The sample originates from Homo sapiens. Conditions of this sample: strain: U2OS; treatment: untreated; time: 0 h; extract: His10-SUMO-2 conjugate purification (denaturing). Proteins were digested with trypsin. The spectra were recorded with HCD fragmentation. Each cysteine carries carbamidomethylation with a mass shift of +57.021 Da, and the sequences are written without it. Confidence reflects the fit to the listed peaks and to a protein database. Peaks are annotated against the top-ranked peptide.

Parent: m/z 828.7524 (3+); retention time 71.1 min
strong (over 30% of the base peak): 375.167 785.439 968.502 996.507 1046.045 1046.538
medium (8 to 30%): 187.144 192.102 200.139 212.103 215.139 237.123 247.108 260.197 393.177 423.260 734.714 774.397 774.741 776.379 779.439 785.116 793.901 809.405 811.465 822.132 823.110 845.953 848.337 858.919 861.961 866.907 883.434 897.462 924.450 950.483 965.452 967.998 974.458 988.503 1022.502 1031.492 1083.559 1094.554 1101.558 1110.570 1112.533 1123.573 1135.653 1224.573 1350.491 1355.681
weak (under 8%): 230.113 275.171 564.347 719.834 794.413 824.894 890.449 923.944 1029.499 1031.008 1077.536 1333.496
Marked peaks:
- y2 +IK, 260.20
- y3 +Y, 423.26
- y7, 897.46
- y8 +A, 968.50
- y14++, 861.96
- y16++ +PD, 968.00
- y17++ +G, 996.51
- y18++ +V, 1046.05
- b3 +YTQ, 393.18
- b14++, 793.90
- b16++ +EM, 923.94
- b17++ +T, 974.46
- b18++ +I, 1031.01
- b19++ +Y, 1112.53
- y8-H2O, 950.48
- y19-NH3++, 1101.56
- b2-H2O, 247.11
- b3-H2O, 375.17
- b17-H2O++, 965.45
- b18-NH3++, 1022.50
- a2, 237.12
- TI-CO internal, 187.14
- TQ-H2O internal, 212.10
- TI internal, 215.14
- TQ internal, 230.11
- b16++ M+1, 924.45
- y18++ M+1, 1046.54
Call: YTQVGPDHNRSFIAEMTIYIK picked at isotope +1 [90%]
Formula: C112H171N29O33S | Intensity explained: 54% | Bond coverage: 10 of 20 | Source protein: ATP-dependent RNA helicase A (DHX9, Q08211) | Residues: 200-220 | Measured neutral mass: 2483.235 Da (M+1 peak)